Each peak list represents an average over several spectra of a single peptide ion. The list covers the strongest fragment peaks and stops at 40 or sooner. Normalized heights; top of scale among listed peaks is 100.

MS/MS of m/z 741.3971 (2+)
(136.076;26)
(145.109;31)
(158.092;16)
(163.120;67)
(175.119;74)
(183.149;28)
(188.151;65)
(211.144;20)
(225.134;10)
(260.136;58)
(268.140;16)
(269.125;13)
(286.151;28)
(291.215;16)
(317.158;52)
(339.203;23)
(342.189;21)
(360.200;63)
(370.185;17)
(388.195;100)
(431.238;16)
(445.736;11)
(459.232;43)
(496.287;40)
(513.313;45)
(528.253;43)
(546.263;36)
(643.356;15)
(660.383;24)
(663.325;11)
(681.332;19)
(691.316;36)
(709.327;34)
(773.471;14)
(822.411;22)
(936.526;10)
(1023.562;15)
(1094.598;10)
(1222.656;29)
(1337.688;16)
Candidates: {"[iTRAQ4plex]-N[Deamidated]GAASYIFPLQR": 0.99}
PTMs: an iTRAQ 4-plex tag on the N-terminus and deamidation on N1 | Matched intensity: 80% | Backbone bonds with an ion: 9 of 11 | Residues the ladder does not order: P9-Q11
Fragment matches:
y1 175.119
y4 513.313
y5 660.383
y6 773.471
y7 936.526
y8 1023.562
y9 1094.598
y11 1222.656
b1 260.136
b2 317.158
b3 388.195
b4 459.232
b5 546.263
b6 709.327
b7 822.411
y1-NH3 158.092
y2-NH3 286.151
y4-NH3 496.287
y5-NH3 643.356
b3-H2O 370.185
b5-H2O 528.253
b6-H2O 691.316
a3 360.200
a4 431.238
a6 681.332
PL-CO internal 183.149
PL internal 211.144
PLQ internal 339.203
immonium Y 136.076
intact tag 145.109

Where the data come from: Taxonomy: Arabidopsis thaliana. Fragmentation method: HCD.